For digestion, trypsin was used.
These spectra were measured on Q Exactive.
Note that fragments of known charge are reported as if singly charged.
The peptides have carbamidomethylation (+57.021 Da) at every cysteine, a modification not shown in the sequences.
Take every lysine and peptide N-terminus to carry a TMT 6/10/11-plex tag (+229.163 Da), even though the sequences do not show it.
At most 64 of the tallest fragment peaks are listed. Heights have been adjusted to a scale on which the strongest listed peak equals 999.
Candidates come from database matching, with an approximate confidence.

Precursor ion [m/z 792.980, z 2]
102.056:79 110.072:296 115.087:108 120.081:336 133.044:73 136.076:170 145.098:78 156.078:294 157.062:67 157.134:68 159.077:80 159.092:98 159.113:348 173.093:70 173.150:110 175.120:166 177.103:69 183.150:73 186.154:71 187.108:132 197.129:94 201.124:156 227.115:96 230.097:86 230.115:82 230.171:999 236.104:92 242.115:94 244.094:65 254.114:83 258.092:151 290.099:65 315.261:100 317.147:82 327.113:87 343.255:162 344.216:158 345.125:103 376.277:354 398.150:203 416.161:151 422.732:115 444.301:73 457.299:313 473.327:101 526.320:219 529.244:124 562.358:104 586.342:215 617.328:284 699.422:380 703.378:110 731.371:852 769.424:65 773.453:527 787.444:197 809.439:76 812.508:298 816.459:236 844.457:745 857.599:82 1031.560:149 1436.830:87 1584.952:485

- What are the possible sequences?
  LNELIPNWK, 0.99

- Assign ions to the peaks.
  - whole tag, 230.171
- y4, 773.453
- precursor, 1584.952
- b4, 699.422
- y1, 376.277
- b2, 457.299
- b5, 812.508
- b3, 586.342
- b1, 343.255
- y2, 562.358
- a1, 315.261
- immonium W, 159.092
- immonium E, 102.056

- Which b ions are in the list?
  b1, b2, b3, b4 and b5.

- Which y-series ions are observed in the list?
  y1, y2 and y4.

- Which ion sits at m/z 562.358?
  m/z: 562.358 | Ion: y2 | Description: the last 2 residues (WK), charge 1+

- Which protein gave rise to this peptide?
  Electron transfer flavoprotein-ubiquinone oxidoreductase (fixC, Q0KC07), residues 73 to 81.